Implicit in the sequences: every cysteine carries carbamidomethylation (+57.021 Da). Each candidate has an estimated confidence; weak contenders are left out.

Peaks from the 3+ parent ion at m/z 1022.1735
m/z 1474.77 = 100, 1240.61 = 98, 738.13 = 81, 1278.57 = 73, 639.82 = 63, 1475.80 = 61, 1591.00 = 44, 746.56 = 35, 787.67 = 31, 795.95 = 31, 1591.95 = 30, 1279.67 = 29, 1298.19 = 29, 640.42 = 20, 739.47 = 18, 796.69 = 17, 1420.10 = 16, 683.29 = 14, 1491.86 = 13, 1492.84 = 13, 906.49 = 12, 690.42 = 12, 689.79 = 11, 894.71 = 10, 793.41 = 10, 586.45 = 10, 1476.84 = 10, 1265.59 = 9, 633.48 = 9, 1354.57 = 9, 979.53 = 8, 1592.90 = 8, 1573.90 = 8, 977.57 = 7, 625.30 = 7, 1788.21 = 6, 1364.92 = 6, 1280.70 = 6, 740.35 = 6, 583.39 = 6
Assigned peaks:
m/z 583.39: b9²⁺
m/z 586.45: b5
m/z 639.82: y11²⁺
m/z 683.29: b6
m/z 689.79: b11²⁺ or y12²⁺
m/z 738.13: y13²⁺
m/z 746.56: b12²⁺
m/z 787.67: y14²⁺
m/z 795.95: b13²⁺
m/z 979.53: y8
m/z 1278.57: y11
m/z 1279.67: y11 isotope
m/z 1354.57: y23²⁺
m/z 1420.10: y24²⁺
m/z 1474.77: y13
m/z 1475.80: y13 isotope
m/z 1491.86: b12
m/z 1492.84: b12 isotope
m/z 1591.00: b13
m/z 1591.95: b13 isotope
Sequence: LIMLDPYYRVNLVPVPSDSQTSQHYE
Posterior probability: 90%
Close rivals: none found
Modified residues: none
Formula: C138H210N34O43S
Precursor mass error: -0.8 ppm
Explained intensity: 69%
Bonds covered: 9 of 25
Residues whose order the peaks leave open: L4-D5, Y7-R9, V10-L12, P14-V15, P16-D18, S19-E26

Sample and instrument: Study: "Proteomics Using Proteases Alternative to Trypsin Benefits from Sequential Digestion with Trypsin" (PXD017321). Sample from Schizosaccharomyces pombe OY26. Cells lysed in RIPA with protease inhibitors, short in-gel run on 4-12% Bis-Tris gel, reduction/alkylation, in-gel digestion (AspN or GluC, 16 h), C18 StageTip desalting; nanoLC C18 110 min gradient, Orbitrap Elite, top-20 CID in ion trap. Experimental condition: strain: oy26; material: whole cell lysate; extract: in-gel digest with GluC. The digesting enzyme was Glu-C. Acquired on LTQ Orbitrap Elite with CID. MS2 resolution: low (0.5 m/z tolerance).